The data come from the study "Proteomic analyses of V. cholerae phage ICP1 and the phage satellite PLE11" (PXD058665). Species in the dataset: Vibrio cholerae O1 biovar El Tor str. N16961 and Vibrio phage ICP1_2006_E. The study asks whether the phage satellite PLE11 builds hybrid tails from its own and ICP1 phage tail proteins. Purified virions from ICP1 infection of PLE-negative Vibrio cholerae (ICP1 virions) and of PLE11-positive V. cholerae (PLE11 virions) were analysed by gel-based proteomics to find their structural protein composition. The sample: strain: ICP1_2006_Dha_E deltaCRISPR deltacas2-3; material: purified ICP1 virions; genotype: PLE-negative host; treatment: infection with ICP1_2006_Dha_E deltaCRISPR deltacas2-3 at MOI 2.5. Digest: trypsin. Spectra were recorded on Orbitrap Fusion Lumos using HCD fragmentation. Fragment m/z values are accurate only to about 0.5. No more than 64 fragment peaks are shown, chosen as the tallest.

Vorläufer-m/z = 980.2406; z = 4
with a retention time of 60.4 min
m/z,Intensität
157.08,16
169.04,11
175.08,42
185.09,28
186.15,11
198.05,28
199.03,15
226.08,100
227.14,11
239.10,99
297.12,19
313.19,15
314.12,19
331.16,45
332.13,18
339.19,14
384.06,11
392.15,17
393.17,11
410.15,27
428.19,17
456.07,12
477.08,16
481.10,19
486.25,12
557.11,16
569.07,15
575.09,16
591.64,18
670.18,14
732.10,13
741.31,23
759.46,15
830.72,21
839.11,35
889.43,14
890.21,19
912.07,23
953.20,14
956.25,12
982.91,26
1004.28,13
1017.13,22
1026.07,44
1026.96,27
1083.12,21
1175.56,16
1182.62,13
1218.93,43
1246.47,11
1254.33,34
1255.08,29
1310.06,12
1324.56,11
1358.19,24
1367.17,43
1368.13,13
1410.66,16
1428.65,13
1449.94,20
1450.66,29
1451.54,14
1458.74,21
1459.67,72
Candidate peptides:
1. AATTTFLAPQPSPQASGQISGETPVGSGGTSTTKEEDRR (90%)
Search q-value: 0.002; Protein: Uncharacterized protein ORF78 (ORF78, F1D1A0); Protein positions: 139-177
Ions assigned: b3-H2O (226.08) | y2 (331.16) | y20++ (1026.07) | y24++ (1218.93) | y1 (175.08) | y16++ (839.11) | y25++ (1254.33) | y19++ (982.91) | y29++ (1458.74) | y2-NH3 (314.12) | b5-H2O or y3-H2O (428.19) | y28++ (1410.66) | y23++ (1175.56) | y1-H2O (157.08) | b8-H2O (759.46) | y2-H2O (313.19) | y17++ (889.43)